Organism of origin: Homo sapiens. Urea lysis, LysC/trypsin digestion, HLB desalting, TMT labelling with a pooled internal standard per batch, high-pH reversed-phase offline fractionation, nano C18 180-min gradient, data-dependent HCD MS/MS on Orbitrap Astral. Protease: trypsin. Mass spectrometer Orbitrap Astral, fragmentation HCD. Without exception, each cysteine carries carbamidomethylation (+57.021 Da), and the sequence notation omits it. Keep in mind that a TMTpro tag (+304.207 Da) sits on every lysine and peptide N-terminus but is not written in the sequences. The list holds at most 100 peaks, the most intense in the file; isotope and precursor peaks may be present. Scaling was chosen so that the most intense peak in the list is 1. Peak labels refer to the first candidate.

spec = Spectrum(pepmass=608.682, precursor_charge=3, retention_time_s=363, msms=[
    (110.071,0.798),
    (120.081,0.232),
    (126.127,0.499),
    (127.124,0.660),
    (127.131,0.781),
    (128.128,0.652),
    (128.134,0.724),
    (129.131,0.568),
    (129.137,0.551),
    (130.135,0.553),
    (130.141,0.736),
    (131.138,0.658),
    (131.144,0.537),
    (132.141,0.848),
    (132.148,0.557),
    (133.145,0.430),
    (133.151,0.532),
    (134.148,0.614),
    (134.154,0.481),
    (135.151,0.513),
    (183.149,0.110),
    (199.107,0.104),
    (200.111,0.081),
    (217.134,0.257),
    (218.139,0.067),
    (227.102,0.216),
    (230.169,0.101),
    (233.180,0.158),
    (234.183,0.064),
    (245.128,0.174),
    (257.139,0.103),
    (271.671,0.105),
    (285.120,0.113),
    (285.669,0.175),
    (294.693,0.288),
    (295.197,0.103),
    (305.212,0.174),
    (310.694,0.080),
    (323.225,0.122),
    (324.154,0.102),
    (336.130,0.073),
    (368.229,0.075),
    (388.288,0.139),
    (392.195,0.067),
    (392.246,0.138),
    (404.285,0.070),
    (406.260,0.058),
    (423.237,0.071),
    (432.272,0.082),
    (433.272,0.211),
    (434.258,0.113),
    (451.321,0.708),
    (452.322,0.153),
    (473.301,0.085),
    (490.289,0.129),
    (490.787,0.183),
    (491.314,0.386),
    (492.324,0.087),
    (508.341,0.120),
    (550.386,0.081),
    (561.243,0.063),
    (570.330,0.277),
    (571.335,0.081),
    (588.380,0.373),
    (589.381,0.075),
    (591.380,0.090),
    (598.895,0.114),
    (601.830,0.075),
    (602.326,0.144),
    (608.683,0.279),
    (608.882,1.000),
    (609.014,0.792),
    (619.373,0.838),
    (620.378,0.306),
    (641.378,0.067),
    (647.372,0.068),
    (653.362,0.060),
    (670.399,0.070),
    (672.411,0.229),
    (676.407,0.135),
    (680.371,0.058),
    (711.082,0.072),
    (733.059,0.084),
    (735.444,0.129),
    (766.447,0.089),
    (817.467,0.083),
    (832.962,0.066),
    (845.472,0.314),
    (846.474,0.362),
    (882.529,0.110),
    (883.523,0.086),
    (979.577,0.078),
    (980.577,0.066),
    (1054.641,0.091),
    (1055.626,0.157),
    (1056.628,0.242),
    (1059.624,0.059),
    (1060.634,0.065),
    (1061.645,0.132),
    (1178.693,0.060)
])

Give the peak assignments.
110.071 H immonium, 120.081 F immonium, 126.127 reporter ion, 127.124 reporter ion, 127.131 reporter ion, 128.128 reporter ion, 128.134 reporter ion, 129.131 reporter ion, 129.137 reporter ion, 130.135 reporter ion, 130.141 reporter ion, 131.138 reporter ion, 131.144 reporter ion, 132.141 reporter ion, 132.148 reporter ion, 133.145 reporter ion, 133.151 reporter ion, 134.148 reporter ion, 134.154 reporter ion, 135.151 reporter ion, 294.693 y2++, 295.197 y2++ 13C, 305.212 intact tag, 324.154 int PEP, 368.229 y3++, 392.195 int PFF, 392.246 b1, 451.321 y1, 452.322 y1 13C, 473.301 b2-H2O, 490.289 y5++, 491.314 b2, 588.380 y2, 589.381 y2 13C, 591.380 a3, 608.683 p+++, 619.373 b3, 620.378 b3 13C, 735.444 y3, 845.472 b5, 882.529 y4, 979.577 y5, 980.577 y5 13C

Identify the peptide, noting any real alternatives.
#1 SVQPEPFFHK (confidence 0.99)

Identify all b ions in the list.
b1, b2, b3 and b5.

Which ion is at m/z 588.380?
mz=588.380; ion=y2; description=the last 2 residues (HK), charge 1+

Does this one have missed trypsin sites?
Missed sites: 0.